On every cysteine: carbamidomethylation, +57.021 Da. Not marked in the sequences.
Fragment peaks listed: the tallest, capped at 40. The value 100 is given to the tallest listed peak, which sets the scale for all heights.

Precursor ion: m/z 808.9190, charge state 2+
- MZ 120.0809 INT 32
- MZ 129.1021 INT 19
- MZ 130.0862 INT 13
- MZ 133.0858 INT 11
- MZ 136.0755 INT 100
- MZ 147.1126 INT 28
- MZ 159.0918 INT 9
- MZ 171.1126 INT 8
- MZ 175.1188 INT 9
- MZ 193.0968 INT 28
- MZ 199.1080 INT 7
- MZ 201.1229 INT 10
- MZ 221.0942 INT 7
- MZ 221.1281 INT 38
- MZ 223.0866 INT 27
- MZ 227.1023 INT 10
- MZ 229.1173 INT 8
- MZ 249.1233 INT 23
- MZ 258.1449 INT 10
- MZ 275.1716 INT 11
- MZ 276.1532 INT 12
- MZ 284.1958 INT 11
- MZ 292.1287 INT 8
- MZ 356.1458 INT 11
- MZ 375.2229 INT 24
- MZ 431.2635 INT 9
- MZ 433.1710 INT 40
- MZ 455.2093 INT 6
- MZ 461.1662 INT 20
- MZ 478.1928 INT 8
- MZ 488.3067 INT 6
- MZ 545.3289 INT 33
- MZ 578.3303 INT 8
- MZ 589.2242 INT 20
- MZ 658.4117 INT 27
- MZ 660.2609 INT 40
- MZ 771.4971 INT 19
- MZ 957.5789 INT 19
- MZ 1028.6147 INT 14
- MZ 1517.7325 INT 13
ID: [-17.0265]-QEGYQAWIIGIVEK (confident, 99%)
Monoisotopic mass: 1615.8246 Da
Mass error: -0.7 ppm
Intensity explained: 67%
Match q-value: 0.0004
Precursor neutral mass: 1615.823 Da
Matched peaks:
129.1021: y1-H2O+
130.0862: y1-NH3+
136.0755: imm Y
147.1126: y1+
159.0918: imm W
171.1126: internal IG
201.1229: internal VE-CO
229.1173: internal VE
258.1449: y2-H2O+
276.1532: y2+
284.1958: internal IIG
292.1287: internal YQ
375.2229: y3+
433.1710: a4+
461.1662: b4+
478.1928: internal EGYQ
488.3067: y4+
545.3289: y5+
589.2242: b5+
658.4117: y6+
660.2609: b6+
771.4971: y7+
957.5789: y8+
1028.6147: y9+

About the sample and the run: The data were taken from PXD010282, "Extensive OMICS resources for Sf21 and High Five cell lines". Species listed for the study: Spodoptera frugiperda and Trichoplusia ni. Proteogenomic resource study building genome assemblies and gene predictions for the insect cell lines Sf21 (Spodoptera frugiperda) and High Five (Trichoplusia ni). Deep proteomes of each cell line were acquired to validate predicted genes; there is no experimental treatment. Experimental condition: strain: Sf21; material: cells; extract: tryptic peptides, high pH reversed-phase prefractionated; method: MaxQuant Andromeda peak list, HCD FTMS. The proteins had been digested by trypsin. Charge deconvolution was applied to those fragments whose charge was readable.